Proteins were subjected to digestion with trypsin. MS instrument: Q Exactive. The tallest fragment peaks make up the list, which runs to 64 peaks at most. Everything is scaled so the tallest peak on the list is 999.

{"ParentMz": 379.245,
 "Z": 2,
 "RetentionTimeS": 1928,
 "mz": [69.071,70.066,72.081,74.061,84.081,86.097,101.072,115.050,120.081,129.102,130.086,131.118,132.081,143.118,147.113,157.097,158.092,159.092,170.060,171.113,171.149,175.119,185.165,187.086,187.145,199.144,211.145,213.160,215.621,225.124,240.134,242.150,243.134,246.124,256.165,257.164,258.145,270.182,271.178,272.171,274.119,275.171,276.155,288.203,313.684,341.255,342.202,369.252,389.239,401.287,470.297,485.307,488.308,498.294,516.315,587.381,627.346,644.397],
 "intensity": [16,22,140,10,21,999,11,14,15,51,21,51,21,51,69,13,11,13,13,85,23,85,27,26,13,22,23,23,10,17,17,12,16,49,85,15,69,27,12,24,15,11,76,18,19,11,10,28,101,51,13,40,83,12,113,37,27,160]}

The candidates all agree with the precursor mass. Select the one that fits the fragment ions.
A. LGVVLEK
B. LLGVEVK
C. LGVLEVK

Best fit: A
Totals of matched b and y ions: 9 for A, 2 for B and 6 for C.

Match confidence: confident, 99%
Ions assigned:
72.081 → V immonium
84.081 → K-NH3 immonium
86.097 → L/I immonium
129.102 → y1-H2O
130.086 → y1-NH3
143.118 → a2
147.113 → y1
157.097 → internal GV
171.113 → b2
171.149 → internal VV-CO
185.165 → internal VL-CO
199.144 → internal VV
213.160 → internal VL
225.124 → internal LE-H2O
243.134 → internal LE
256.165 → internal GVV
258.145 → y2-H2O
270.182 → b3
276.155 → y2
341.255 → a4
342.202 → internal VLE
369.252 → b4
389.239 → y3
470.297 → y4-H2O
488.308 → y4
587.381 → y5
644.397 → y6